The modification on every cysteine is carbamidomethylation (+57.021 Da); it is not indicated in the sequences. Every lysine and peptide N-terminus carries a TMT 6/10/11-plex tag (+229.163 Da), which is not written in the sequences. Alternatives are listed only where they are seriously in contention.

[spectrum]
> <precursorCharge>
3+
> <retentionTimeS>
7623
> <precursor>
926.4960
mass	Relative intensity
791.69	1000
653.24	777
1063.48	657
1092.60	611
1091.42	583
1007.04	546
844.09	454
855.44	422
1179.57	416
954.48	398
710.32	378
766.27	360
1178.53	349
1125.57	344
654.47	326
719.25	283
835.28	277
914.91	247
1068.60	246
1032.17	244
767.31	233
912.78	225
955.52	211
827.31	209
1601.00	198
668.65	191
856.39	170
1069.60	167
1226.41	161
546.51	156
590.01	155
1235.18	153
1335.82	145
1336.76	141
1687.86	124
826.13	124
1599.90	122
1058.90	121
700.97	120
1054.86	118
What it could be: {"ADIINVVNGPITYSPDILPM[Oxidation]VGPH": 0.85}
Mods: oxidation on M20; Chemical formula: C123[13C]4H202N29[15N]O37S; Theoretical neutral mass: 2776.4672 Da; Intensity explained: 66%; Bond coverage: 8 of 23; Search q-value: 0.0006; Organism: Mus musculus; Measured neutral mass: 2776.466 Da; Cleavage: one end was not made by the enzyme
Peak identities: 546.51: y_10(2+); 590.01: y_11(2+); 653.24: y_6; 719.25: b_12(2+); 766.27: y_7; 767.31: y_7 iso1; 791.69: b_13-H2O(2+); 827.31: y_15(2+); 844.09: b_14(2+); 855.44: b_6 or y_16(2+); 912.78: y_17(2+); 954.48: b_7; 955.52: b_7 iso1; 1007.04: b_17(2+); 1063.48: b_18(2+); 1068.60: b_8 or y_20(2+); 1091.42: y_10; 1125.57: b_9; 1178.53: y_11; 1335.82: b_11; 1336.76: b_11 iso1; 1599.90: b_13

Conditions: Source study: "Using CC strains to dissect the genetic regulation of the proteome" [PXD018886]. The sample under study is from Mus musculus. Liver proteomes from male and female mice of 58 Collaborative Cross inbred strains were profiled to study genetic and sex regulation of protein abundance and map protein QTLs. Samples were multiplexed in twelve TMT11plex sets with a pooled reference channel, each fractionated before LC-MS/MS. Experimental condition: material: liver; strain: Collaborative Cross inbred strains (mixed); mixed: 10 Collaborative Cross mice of both sexes plus pooled reference channel. The digesting enzyme was trypsin. The spectra come from Orbitrap Fusion Lumos, and fragmentation was by CID. Fragment tolerance: 0.5 m/z.